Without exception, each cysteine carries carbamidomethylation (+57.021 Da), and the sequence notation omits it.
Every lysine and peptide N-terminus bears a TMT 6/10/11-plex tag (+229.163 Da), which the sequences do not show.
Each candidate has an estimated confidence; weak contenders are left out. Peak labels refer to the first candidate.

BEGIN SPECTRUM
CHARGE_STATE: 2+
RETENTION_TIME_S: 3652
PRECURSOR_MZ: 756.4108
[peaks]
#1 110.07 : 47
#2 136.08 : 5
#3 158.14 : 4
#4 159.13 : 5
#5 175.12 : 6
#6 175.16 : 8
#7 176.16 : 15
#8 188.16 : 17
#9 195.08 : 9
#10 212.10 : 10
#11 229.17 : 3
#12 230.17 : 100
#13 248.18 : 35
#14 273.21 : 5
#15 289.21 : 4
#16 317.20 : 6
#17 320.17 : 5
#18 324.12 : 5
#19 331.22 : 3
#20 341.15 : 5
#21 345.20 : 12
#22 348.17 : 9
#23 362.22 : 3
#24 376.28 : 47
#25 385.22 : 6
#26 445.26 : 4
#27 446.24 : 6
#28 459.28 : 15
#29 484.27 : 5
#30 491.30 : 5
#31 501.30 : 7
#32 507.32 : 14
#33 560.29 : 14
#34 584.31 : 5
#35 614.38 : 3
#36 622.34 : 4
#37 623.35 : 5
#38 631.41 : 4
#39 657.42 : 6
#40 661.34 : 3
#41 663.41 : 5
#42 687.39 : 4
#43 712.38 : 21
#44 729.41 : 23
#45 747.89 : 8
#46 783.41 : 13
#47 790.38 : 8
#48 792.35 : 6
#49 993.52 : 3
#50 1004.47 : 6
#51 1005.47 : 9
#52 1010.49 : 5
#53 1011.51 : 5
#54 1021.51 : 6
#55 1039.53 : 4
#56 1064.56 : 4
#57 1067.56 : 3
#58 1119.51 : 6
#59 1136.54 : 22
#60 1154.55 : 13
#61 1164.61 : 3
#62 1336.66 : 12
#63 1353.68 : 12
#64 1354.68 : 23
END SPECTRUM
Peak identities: y1 at 376.28, y2 at 491.30, y4 at 783.41, y6 at 1011.51, y7^2+ at 584.31, b1 at 345.20, b2 at 501.30, b3 at 614.38, b4 at 729.41, b6 at 1021.51, b7 at 1136.54, b2-17 at 484.27, b4-17 at 712.38, b7-17 at 1119.51, a1 at 317.20, a6 at 993.52, prec-17^2+ at 747.89, RLD internal at 385.22, immonium Y at 136.08, cleaved tag at 230.17
Likeliest peptide: DRLDYEDK
How sure: 99%
Next best: none close
Chemical formula: C60[13C]8H108N14[15N]2O22
Monoisotopic mass: 1510.8033 Da
Matched intensity: 44%
Bond coverage: 6 of 7
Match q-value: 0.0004
From protein: Liprin-beta-1 (PPFIBP1, Q86W92)
Residues: 189-196
Taxon: Homo sapiens
Probable co-eluting peptide: SQDTEVDMK/2 at m/z 755.89, with b2 at 445.26, y2 at 507.32, b3 at 560.29, y3 at 622.34, b4 at 661.34, b5 at 790.38, b7 at 1004.47

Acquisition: Source organism: Homo sapiens. Recorded for this sample: strain: KKU-213; material: biliary tract cancer cells; extract: whole proteome. enzyme=trypsin. Mass spectrometer used: Q Exactive.